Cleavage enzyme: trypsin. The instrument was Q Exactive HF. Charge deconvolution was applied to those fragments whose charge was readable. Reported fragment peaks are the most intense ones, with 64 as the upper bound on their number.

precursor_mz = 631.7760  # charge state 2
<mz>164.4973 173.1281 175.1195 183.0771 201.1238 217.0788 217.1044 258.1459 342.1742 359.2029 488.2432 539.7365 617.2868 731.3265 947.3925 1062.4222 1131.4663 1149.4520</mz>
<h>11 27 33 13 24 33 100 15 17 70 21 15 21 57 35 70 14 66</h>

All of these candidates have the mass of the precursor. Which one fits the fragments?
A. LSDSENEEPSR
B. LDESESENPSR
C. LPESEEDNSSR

A, which is LSDSENEEPSR. Matched fragment ions of the b and y series: 9 for A, 3 for B and 2 for C.

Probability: 99%
Ion assignments:
- 175.1195: y1
- 359.2029: y3
- 488.2432: y4
- 617.2868: y5
- 731.3265: y6
- 947.3925: y8
- 1062.4222: y9
- 1149.4520: y10
- 201.1238: b2
- 342.1742: y3-17
- 1131.4663: y10-18
- 173.1281: a2
- 217.0788: SE internal